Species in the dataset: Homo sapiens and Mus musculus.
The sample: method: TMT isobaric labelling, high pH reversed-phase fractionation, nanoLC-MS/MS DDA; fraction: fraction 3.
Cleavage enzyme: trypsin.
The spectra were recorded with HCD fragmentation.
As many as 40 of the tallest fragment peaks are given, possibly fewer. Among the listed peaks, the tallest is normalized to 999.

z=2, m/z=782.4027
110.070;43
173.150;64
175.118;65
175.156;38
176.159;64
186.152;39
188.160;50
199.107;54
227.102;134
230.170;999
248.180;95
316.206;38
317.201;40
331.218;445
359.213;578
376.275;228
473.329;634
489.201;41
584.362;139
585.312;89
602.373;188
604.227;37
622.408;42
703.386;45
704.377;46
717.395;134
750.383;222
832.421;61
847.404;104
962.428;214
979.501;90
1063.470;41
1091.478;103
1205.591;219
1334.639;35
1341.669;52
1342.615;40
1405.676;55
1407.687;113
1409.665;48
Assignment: (+229.16)-EPEFDDEPK(+229.16)
Chance of being right: 99%
PTMs: a TMT 6/10/11-plex tag on the N-terminus and a TMT 6/10/11-plex tag on K9 | Elemental formula: C64[13C]8H108N12[15N]2O24 | Error: +2.5 ppm | Matched intensity: 78% | Protein: Thyroid hormone receptor-associated protein 3 (Thrap3, Q569Z6) | Measured neutral mass: 1562.791 Da | Residues whose order the peaks leave open: P2-E3
Ion assignments:
199.107  PE-CO internal
227.102  PE internal
230.170  tag ion
331.218  a1
359.213  b1
376.275  y1
473.329  y2
489.201  PEFD internal
584.362  y3-H2O
585.312  b3
602.373  y3
604.227  PEFDD internal
717.395  y4
832.421  y5
847.404  b5
962.428  b6
979.501  y6
1091.478  b7
1205.591  y8